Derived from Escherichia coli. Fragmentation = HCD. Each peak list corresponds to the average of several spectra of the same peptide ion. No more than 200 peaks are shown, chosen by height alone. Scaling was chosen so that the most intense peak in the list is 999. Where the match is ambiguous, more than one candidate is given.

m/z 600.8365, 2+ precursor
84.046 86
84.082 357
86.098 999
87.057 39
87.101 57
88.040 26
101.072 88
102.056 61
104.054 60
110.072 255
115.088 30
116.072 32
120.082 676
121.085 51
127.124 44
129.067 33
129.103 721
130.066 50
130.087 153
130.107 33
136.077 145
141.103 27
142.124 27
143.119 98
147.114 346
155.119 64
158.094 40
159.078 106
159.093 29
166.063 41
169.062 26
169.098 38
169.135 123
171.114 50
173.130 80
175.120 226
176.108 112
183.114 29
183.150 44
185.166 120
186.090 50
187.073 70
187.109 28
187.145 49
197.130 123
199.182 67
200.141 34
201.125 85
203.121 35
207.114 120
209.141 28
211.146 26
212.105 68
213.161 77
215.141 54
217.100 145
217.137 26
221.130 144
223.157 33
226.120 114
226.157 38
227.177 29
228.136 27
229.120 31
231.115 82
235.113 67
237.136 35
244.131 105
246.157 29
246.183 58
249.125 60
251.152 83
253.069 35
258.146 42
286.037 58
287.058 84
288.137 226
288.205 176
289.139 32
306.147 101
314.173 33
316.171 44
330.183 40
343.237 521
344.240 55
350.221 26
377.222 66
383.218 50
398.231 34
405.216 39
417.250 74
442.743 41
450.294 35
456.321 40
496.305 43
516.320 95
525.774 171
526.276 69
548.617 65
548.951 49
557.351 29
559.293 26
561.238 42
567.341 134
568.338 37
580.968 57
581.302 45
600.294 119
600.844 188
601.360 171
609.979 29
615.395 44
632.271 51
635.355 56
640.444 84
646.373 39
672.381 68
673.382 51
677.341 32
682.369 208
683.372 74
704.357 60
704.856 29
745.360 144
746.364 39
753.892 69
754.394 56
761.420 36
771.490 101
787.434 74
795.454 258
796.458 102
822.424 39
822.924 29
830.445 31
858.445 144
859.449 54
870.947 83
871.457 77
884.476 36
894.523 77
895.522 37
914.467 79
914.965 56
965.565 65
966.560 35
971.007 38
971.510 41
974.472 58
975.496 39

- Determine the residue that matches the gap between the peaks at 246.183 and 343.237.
  For a gap of 97.054, the match is proline (P), with residue mass 97.053.

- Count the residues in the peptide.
  11 residues long.

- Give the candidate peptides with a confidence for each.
  DADKMALIPVK, 99%

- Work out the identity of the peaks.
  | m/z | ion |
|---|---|
| 84.082 | imm. K-NH3 |
| 86.098 | imm. L/I |
| 87.101 | imm. L/I M+1 |
| 88.040 | a1 |
| 104.054 | imm. M |
| 129.103 | y1-H2O |
| 130.087 | y1-NH3 |
| 130.107 | y1-H2O M+1 |
| 147.114 | y1 |
| 159.078 | a2 |
| 169.062 | b2-H2O |
| 187.073 | b2 |
| 246.183 | y2 |
| 316.171 | internal MAL |
| 343.237 | y3 |
| 344.240 | y3 M+1 |
| 450.294 | y8++ |
| 456.321 | y4 |
| 561.238 | b5 |
| 600.844 | precursor++ |
| 632.271 | b6 |
| 640.444 | y6 |
| 745.360 | b7 |
| 746.364 | b7 M+1 |
| 771.490 | y7 |
| 830.445 | a8 |
| 858.445 | b8 |
| 859.449 | b8 M+1 |

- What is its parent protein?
  Lipoyl synthase (lipA, P60716), residues 15 to 25.

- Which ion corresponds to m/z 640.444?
  m/z 640.444 is identified as y6, representing the last 6 residues (ALIPVK), charge 1+.

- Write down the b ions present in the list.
  b2, b5, b6, b7 and b8.